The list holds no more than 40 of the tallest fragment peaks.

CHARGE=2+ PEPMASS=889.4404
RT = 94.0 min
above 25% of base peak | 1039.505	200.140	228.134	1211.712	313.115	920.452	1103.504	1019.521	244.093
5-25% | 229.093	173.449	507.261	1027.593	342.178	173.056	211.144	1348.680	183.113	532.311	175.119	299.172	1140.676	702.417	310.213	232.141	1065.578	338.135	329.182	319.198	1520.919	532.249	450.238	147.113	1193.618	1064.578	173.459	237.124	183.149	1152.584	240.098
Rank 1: DGASVSEIVGENLGMTAK
Estimated confidence: high
Modified residues: none
Molecular formula: C73H124N20O29S
Error: +5.5 ppm
Intensity explained: 34%
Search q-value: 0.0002
Protein match: Carbon starvation protein CstA (cstA, D5RAZ0)
Position in protein: 107-124
Species: Fusobacterium nucleatum
Stretches of unproven order: D1-G2, S4-V5, S6-I8, G10-L13, T16-A17
Peak labels:
m/z 200.140: y2-H2O
m/z 313.115: b4-H2O
m/z 920.452: y9
m/z 1019.521: y10
m/z 244.093: b3
m/z 507.261: y5
m/z 173.056: b2
m/z 1348.680: y13
m/z 319.198: y3
m/z 450.238: y4
m/z 147.113: y1
Probably co-isolated: QEPLVAINIEASIRPK/2 at m/z 889.51, with y9 1027.593, y10 1140.676, y11 1211.712, y14 1520.919

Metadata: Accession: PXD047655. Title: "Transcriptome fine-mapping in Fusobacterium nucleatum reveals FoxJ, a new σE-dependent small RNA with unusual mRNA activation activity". In terms of species, the sample is from Fusobacterium nucleatum subsp. nucleatum ATCC 23726. Recorded for this sample: strain: ATCC 23726; material: cells; genome: NZ_CP028109.1. The proteins underwent trypsin digestion. Mass spectrometer Orbitrap Fusion, fragmentation HCD.